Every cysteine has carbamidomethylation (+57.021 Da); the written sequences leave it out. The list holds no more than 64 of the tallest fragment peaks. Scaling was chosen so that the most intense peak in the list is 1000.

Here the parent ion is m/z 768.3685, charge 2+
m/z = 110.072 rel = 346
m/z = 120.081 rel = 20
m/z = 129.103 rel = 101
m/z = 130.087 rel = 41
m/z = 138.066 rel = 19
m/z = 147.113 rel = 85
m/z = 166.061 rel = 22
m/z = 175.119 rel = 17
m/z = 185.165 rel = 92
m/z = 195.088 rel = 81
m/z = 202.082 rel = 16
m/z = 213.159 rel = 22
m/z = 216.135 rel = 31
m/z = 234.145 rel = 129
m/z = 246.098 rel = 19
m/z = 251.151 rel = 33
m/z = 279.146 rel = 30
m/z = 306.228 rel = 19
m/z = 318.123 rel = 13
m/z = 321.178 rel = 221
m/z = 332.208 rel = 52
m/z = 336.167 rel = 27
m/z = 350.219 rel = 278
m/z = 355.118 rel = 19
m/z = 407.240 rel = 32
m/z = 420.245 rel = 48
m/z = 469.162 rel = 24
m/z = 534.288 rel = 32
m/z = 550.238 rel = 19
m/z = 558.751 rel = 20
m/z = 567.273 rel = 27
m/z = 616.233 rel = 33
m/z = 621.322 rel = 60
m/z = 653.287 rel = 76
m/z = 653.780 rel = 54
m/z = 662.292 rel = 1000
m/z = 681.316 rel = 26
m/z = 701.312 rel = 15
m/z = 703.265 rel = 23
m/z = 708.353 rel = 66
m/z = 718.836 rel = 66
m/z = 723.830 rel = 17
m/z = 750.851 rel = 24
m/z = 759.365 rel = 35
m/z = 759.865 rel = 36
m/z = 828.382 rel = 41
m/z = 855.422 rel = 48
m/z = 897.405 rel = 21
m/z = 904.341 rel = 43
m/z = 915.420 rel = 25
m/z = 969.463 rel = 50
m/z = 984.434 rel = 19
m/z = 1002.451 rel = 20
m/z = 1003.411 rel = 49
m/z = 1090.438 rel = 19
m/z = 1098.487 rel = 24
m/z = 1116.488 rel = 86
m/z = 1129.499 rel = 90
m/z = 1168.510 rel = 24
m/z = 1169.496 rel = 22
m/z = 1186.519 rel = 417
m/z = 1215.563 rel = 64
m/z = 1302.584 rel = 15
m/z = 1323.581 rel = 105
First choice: VIHGCNFSSNVSSK
Confidence: very strong
Lower-ranked matches: nothing close
Intensity explained: 92%
Bonds covered: 13 of 13
Protein match: Gametocyte surface protein P45/48 (PF45/48, Q8I6T1)
Location: 294-307
Taxon: Plasmodium falciparum
Neutral mass: 1534.722 Da
Ion assignments: 110.072 -> imm. H; 120.081 -> imm. F; 129.103 -> y1-18; 130.087 -> y1-17; 147.113 -> y1; 185.165 -> a2; 195.088 -> internal HG; 202.082 -> internal SN; 213.159 -> b2; 216.135 -> y2-18; 234.145 -> y2; 251.151 -> internal IH; 321.178 -> y3; 332.208 -> b3-18; 350.219 -> b3; 355.118 -> internal HGC; 407.240 -> b4; 420.245 -> y4; 469.162 -> internal HGCN; 534.288 -> y5; 550.238 -> b10-17(2+); 558.751 -> b10(2+); 567.273 -> b5; 621.322 -> y6; 653.287 -> y12-18(2+); 653.780 -> y12-17(2+); 662.292 -> y12(2+); 681.316 -> b6; 708.353 -> y7; 718.836 -> y13(2+); 759.365 -> precursor-18(2+); 759.865 -> precursor-17(2+); 828.382 -> b7; 855.422 -> y8; 897.405 -> b8-18; 915.420 -> b8; 969.463 -> y9; 984.434 -> b9-18; 1002.451 -> b9; 1098.487 -> b10-18; 1116.488 -> b10; 1129.499 -> y10; 1168.510 -> y11-18; 1169.496 -> y11-17; 1186.519 -> y11; 1215.563 -> b11; 1302.584 -> b12; 1323.581 -> y12

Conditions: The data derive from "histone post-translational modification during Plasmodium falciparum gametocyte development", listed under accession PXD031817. The sample was prepared from Plasmodium falciparum 3D7. The sample was digested using trypsin. Instrument used: Q Exactive Plus.